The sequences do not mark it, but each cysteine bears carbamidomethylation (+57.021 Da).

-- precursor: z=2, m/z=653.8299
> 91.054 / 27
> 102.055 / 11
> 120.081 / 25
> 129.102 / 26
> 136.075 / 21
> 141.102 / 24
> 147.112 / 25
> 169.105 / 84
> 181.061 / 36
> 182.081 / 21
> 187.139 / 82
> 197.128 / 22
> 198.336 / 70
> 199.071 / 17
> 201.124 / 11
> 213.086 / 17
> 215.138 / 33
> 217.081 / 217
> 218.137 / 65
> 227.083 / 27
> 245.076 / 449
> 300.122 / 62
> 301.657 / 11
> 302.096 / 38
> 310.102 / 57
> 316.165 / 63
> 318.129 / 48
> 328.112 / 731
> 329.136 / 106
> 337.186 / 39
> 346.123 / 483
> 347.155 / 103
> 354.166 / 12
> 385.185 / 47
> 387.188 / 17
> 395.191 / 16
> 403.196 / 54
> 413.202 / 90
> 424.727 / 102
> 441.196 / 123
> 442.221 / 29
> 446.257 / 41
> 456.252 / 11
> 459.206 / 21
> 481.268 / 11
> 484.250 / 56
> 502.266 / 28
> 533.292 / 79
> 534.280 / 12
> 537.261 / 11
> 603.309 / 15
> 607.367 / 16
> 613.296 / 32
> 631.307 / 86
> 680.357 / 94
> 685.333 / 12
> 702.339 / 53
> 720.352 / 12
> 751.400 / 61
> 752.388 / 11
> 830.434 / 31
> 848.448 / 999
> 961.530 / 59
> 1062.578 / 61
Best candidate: DETLPAFSVEAK
Estimated probability: 0.99
Elemental formula: C58H91N13O21
Calculated mass: 1305.6452 Da
Bond coverage: 8 of 11
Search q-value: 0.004
Measured neutral mass: 1305.645 Da
Cleavage: one end was not made by the enzyme
Stretches of unproven order: D1-E2, V9-A11
Fragment ions:
* 102.055 = imm E
* 120.081 = imm F
* 129.102 = y1-18
* 147.112 = y1
* 197.128 = internal TL-18
* 201.124 = y2-17
* 215.138 = internal TL
* 217.081 = a2
* 245.076 = b2
* 316.165 = internal PAF
* 318.129 = a3
* 328.112 = b3-18
* 346.123 = b3
* 387.188 = internal SVEA
* 403.196 = internal PAFS
* 424.727 = y8(2+)
* 441.196 = b4-18
* 446.257 = y4
* 459.206 = b4
* 481.268 = y9(2+)
* 502.266 = internal PAFSV
* 533.292 = y5
* 631.307 = internal PAFSVE
* 680.357 = y6
* 751.400 = y7
* 830.434 = y8-18
* 848.448 = y8
* 961.530 = y9
* 1062.578 = y10

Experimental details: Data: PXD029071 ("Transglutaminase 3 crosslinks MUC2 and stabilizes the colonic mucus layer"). The sample was taken from Mus musculus. Experimental condition: strain: C57BL/6N; material: colonic mucus, MUC2 gel band; genotype: wild type. The digesting enzyme was trypsin. Spectrometer: Q Exactive HF.